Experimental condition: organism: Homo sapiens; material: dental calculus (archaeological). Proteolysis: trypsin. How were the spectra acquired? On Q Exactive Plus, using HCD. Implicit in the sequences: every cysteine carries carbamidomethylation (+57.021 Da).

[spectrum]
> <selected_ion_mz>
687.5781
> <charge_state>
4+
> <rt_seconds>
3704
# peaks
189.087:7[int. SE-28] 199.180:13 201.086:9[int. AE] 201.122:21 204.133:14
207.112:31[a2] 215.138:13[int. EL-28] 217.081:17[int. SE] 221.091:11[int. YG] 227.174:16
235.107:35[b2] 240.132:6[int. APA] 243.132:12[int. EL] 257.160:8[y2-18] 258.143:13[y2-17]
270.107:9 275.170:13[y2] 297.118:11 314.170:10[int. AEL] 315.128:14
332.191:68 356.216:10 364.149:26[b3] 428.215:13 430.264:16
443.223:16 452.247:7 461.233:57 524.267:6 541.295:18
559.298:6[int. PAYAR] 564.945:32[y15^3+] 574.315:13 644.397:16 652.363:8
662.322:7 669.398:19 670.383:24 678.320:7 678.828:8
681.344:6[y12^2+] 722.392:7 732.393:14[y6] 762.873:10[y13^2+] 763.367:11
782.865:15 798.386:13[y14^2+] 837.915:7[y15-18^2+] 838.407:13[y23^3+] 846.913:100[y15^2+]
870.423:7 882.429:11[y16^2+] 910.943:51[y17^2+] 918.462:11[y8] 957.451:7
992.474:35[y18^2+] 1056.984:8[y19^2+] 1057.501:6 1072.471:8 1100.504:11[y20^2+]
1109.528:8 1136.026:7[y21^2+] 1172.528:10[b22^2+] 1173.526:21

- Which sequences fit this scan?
  1. YAELASEYGAPAYARTDADATREQK 99%

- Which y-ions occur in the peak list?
  y2, y6, y8, y12, y13, y14, y15, y16, y17, y18, y19, y20, y21 and y23.